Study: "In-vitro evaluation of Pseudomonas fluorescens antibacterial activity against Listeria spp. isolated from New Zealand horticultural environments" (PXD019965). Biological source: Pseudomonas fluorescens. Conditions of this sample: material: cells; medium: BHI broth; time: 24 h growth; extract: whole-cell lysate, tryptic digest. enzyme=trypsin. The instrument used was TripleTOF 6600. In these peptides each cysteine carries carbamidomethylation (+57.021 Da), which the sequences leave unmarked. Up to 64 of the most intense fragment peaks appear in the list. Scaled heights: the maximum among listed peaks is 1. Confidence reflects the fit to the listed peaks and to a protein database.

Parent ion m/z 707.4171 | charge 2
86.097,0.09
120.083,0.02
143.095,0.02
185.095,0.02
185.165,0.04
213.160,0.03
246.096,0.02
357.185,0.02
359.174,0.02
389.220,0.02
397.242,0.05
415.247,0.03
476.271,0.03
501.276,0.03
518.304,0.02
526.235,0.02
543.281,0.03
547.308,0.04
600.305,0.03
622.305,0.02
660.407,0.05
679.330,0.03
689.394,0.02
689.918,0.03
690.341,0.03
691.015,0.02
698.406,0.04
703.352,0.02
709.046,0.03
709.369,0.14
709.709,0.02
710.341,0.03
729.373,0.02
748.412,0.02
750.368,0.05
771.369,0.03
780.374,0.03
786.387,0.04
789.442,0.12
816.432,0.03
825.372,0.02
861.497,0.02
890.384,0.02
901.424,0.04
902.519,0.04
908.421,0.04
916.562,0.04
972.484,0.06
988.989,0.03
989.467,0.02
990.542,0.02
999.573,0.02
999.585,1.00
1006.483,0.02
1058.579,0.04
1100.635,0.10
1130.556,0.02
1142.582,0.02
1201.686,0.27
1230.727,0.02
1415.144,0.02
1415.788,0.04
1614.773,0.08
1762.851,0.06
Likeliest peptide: VLTTPLEIASTLR
Confidence: 99%
Calculated mass: 1412.8239 Da | Matched intensity: 52% | Cleavages seen: 6 of 12 | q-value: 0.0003 | Observed mass: 1412.820 Da | Order taken from the database: V1-L2, I8-R13
Annotated peaks:
imm. L/I	86.097
a2	185.165
b2	213.160
b4-H2O	397.242
y6	660.407
precursor-H2O++	698.406
y7	789.442
y8	902.519
y9	999.585
y10	1100.635
y11	1201.686